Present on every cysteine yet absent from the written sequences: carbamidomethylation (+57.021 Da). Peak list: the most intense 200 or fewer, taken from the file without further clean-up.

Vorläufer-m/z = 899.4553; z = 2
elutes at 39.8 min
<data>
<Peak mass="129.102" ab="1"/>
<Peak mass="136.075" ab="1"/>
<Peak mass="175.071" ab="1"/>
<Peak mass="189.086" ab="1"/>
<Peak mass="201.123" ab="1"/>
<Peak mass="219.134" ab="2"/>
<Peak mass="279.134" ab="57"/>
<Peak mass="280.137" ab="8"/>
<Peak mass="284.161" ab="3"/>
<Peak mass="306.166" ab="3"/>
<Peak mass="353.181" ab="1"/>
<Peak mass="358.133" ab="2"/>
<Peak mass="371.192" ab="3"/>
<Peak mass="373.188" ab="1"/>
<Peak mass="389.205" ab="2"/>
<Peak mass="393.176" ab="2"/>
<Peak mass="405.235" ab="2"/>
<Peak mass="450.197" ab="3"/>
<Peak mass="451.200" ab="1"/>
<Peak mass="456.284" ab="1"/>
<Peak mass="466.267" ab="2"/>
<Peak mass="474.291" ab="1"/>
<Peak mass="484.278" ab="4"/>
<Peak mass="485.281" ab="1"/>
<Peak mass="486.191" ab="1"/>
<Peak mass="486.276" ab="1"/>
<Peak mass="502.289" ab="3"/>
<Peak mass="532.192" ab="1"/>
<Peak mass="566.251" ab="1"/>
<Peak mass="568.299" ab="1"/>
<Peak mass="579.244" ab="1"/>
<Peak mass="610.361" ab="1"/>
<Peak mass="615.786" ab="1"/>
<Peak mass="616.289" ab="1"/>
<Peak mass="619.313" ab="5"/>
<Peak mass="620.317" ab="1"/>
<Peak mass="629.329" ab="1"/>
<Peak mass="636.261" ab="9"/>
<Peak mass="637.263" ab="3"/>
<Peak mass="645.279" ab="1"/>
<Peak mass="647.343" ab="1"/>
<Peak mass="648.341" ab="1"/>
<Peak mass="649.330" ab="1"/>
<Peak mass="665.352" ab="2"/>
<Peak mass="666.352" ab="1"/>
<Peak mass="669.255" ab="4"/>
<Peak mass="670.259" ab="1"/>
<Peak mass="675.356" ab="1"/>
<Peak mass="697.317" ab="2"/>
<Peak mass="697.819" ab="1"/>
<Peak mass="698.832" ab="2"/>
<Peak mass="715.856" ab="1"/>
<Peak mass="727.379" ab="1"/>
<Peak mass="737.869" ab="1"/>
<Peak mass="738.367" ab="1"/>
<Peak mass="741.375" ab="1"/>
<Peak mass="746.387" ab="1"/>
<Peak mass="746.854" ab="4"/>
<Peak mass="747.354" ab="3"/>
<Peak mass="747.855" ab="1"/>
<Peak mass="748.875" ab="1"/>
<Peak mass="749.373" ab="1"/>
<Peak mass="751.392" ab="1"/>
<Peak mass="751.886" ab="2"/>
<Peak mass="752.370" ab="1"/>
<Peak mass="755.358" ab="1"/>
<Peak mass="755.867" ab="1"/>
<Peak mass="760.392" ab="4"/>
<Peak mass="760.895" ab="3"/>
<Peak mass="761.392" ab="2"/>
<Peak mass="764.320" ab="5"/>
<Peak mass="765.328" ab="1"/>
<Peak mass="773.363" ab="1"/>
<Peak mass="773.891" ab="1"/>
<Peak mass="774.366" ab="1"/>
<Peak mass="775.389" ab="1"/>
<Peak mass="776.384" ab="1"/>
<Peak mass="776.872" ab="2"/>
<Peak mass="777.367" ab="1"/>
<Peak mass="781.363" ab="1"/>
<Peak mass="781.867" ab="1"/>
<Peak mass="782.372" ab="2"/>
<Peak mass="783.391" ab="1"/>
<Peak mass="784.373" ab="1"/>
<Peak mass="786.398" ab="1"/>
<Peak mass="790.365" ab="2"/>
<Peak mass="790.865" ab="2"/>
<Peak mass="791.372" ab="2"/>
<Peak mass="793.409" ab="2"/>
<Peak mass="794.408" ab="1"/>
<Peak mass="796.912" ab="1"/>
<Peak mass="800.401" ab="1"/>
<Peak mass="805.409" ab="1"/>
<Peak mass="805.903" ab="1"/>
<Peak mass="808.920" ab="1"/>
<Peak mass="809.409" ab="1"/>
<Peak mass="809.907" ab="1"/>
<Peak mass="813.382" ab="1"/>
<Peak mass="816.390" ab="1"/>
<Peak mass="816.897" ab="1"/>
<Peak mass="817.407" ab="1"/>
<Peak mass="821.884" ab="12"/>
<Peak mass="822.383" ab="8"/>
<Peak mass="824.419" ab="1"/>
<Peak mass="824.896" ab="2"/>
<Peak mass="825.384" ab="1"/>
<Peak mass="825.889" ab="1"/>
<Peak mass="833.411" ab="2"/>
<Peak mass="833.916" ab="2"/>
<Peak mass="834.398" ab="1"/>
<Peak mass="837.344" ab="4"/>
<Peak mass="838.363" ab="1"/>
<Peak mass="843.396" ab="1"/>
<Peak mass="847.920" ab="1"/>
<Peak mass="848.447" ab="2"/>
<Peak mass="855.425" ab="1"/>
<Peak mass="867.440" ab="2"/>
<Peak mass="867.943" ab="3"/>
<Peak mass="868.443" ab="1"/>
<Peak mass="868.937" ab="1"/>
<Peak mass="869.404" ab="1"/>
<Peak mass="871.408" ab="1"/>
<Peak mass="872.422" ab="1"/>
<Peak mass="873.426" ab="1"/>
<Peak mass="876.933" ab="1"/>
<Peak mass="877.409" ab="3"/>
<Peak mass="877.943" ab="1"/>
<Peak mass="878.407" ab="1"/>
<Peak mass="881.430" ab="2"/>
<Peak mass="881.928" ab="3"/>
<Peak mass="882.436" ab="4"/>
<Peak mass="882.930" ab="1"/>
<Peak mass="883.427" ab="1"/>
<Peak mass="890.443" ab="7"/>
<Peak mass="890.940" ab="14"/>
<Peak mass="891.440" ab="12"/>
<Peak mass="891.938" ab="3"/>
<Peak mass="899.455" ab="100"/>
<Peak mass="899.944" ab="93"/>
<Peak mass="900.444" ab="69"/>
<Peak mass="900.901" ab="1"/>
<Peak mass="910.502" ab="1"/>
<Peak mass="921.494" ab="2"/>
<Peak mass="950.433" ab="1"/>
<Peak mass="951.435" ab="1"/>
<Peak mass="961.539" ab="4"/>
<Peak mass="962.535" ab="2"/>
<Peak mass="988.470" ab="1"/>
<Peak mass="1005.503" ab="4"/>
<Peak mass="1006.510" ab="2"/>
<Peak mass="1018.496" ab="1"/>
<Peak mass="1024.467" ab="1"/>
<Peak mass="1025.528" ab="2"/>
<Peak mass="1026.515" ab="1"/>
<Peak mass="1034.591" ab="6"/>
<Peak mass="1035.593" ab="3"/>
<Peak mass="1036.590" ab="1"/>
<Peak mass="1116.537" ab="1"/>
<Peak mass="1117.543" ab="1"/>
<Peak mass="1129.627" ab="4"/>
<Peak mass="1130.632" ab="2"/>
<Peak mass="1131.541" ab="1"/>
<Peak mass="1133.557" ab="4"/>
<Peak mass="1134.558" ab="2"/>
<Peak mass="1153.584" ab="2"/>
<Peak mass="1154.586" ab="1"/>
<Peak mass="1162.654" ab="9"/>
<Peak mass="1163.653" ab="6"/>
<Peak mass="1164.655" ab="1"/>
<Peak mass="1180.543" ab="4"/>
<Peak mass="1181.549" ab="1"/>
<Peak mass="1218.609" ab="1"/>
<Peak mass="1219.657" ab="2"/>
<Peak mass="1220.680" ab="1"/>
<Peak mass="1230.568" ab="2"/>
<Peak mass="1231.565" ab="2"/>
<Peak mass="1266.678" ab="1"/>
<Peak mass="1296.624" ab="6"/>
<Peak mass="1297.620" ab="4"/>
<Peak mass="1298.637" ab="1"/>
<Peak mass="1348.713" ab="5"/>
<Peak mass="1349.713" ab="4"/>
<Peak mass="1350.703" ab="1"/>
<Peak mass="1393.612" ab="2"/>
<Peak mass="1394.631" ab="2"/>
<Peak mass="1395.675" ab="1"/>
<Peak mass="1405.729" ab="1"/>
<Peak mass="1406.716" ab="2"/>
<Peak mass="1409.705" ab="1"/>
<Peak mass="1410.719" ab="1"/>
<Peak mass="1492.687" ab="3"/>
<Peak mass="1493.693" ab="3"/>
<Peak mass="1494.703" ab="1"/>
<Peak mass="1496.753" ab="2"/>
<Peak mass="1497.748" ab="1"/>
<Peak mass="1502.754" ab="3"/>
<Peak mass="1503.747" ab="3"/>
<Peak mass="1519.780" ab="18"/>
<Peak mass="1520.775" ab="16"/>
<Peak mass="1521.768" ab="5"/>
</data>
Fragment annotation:
imm Y	136.075
b2	189.086
int(LS)	201.123
y2	279.134
y2 iso1	280.137
b3-H2O	284.161
b4-H2O	371.192
b4	389.205
y3	393.176
y4	450.197
y4 iso1	451.200
a5	474.291
b5-H2O	484.278
b5-H2O iso1	485.281
b5	502.289
y5	579.244
y6	636.261
y6 iso1	637.263
b6-H2O	647.343
b6-H2O iso1	648.341
b6	665.352
b6 iso1	666.352
y13++	748.875
y13++ iso1	749.373
b14-H2O++	751.392
b14-NH3++	751.886
b14++	760.392
b14++ iso1	760.895
b14++ iso2	761.392
y7	764.320
y7 iso1	765.328
b7-H2O	775.389
b7-NH3	776.384
b7	793.409
b7 iso1	794.408
y14-NH3++	796.912
b15-NH3++	800.401
y14++	805.409
y14++ iso1	805.903
b15++	808.920
y8	877.409
y8 iso1	878.407
prec-H2O++	890.443
prec-NH3++	890.940
prec-NH3++ iso1	891.440
prec-NH3++ iso2	891.938
prec++	899.455
b8	921.494
y9-NH3	988.470
y9	1005.503
y9 iso1	1006.510
b9	1034.591
b9 iso1	1035.593
b9 iso2	1036.590
y10-NH3	1116.537
y10-NH3 iso1	1117.543
y10	1133.557
y10 iso1	1134.558
b10	1162.654
b10 iso1	1163.653
b10 iso2	1164.655
b11	1219.657
y11	1296.624
y11 iso1	1297.620
b12	1348.713
b12 iso1	1349.713
b13	1405.729
y12	1409.705
y12 iso1	1410.719
y13	1496.753
y13 iso1	1497.748
b14-NH3	1502.754
b14-NH3 iso1	1503.747
b14	1519.780
b14 iso1	1520.775
b14 iso2	1521.768
Potential peptides: {"STLSLYQKIQGEGNPY": 0.99}
Formula: C80H124N20O27
Calculated monoisotopic mass: 1796.8945 Da
Matched intensity: 52%
Precursor neutral mass: 1796.896 Da

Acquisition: Sample conditions: run type: standard. The spectra were recorded with HCD fragmentation. The peptides are synthetic standards.